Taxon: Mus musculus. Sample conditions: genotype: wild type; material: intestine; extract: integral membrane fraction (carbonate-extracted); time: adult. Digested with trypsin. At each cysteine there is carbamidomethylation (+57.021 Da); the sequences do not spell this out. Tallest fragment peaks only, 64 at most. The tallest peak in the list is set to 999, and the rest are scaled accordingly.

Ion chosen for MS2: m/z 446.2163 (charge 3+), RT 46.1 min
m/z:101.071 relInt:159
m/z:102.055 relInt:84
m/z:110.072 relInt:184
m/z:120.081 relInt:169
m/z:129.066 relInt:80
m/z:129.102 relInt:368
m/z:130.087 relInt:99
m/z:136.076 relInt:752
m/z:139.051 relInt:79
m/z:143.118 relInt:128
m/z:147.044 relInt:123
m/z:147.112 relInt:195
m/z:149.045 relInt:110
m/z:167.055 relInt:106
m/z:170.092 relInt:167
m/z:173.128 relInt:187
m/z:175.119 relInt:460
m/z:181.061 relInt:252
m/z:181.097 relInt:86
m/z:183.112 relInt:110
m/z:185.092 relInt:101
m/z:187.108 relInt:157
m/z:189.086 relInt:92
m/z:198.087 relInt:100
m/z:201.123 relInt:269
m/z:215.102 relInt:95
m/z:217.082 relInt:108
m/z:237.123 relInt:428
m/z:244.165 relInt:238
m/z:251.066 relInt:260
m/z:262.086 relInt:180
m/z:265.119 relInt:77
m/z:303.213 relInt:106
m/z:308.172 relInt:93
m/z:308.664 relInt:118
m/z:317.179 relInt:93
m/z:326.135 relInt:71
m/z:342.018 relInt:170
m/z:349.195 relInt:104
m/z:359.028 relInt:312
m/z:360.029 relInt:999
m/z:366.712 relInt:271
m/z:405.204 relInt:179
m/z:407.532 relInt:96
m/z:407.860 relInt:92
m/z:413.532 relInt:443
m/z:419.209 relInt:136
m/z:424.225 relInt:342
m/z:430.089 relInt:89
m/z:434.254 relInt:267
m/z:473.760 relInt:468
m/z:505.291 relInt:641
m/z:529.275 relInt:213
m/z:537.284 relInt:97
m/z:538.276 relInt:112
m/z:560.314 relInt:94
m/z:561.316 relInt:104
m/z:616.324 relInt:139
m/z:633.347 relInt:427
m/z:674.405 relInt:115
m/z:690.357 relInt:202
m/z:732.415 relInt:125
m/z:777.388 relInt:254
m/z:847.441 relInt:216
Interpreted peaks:
  175.12 y1+ +R
  303.21 y2+ +K
  434.25 y3+ +M
  505.29 y4+ +A
  633.35 y5+ +Q
  317.18 y5++
  732.42 y6+ +V
  366.71 y6++
  847.44 y7+ +D
  424.23 y7++
  473.76 y8++ +V
  538.28 y9++ +E
  262.09 b2+ +NM[Oxidation]
  616.32 y5-NH3+
  308.66 y5-NH3++
  529.28 y9-H2O++
  198.09 b2-CH4SO+
  101.07 imm(Q)
  102.06 imm(E)
Proposed sequence: NM[Oxidation]EVDVQAMKR (secure)
Modified residues: oxidation on M2
Calculated mass: 1335.6275 Da
Share of listed intensity explained: 34%
Cleavages seen: 9 of 10
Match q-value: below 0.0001
Protein match: Sphingosine-1-phosphate lyase 1 (Sgpl1, Q8R0X7)
Residues: 264-274
Precursor neutral mass: 1335.627 Da